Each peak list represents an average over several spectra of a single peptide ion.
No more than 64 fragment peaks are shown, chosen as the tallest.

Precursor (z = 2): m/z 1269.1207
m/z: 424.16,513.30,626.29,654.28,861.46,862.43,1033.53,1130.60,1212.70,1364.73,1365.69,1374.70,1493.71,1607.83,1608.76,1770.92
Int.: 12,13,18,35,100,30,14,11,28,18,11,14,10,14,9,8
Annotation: 861.46 [y7] | 1033.53 [y9] | 1364.73 [y12] | 1493.71 [y13] | 1607.83 [y14] | 1770.92 [y15] | 654.28 [b7] | 626.29 [a7] | 1212.70 [y22++ or b12-H2O] | 862.43 [y7 13C] | 1365.69 [y12 13C] | 1608.76 [y14 13C]
Candidates:
1. IPGGTEVLYNEGNC(cam)GDPLSLYLR (prob. 90%)
Molecular formula: C111H173N29O37S
Theoretical neutral mass: 2536.2268 Da
Matched intensity: 86%
Bond coverage: 7 of 22

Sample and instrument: Sample origin: Zea mays. Fragmentation technique: HCD. Fragment m/z values are accurate only to about 0.5.